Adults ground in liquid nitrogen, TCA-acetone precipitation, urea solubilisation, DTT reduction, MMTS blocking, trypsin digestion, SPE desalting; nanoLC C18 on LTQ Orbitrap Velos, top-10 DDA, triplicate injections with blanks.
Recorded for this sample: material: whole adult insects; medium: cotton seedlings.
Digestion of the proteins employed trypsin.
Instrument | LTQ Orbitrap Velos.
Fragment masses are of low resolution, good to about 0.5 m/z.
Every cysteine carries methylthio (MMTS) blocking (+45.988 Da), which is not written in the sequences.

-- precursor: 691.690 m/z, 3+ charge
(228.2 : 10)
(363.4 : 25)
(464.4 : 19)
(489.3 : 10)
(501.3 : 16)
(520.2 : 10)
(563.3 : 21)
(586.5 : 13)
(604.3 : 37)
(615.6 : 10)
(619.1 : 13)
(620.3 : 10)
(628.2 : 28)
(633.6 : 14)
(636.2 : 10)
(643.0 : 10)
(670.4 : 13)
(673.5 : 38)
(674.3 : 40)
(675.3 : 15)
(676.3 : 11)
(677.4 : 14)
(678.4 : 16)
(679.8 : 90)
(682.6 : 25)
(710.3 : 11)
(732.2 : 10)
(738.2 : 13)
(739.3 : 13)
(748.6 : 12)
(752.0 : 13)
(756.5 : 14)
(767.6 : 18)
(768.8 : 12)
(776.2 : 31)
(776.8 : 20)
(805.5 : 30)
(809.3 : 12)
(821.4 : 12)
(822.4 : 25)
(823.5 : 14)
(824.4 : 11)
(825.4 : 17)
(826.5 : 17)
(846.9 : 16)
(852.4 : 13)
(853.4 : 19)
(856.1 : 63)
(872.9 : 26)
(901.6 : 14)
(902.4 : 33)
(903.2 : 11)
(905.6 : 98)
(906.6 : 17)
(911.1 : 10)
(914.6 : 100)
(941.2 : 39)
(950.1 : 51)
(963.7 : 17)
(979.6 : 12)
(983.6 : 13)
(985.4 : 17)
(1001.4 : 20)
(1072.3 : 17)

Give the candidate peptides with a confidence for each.
  SSAPIYGLLVSYMQVTDTK: 99%

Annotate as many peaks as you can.
ion	m/z
y4	464.4
b10++	501.3
y5	563.3
y10++	586.5
y11++	643.0
y6-NH3	674.3
y6-NH3 13C	675.3
b15++	805.5
y14++	809.3
y7	822.4
y7 13C	823.5
b16++	856.1
b9	902.4
y16++	914.6
y17++	950.1
y8	985.4
b10	1001.4
y9	1072.3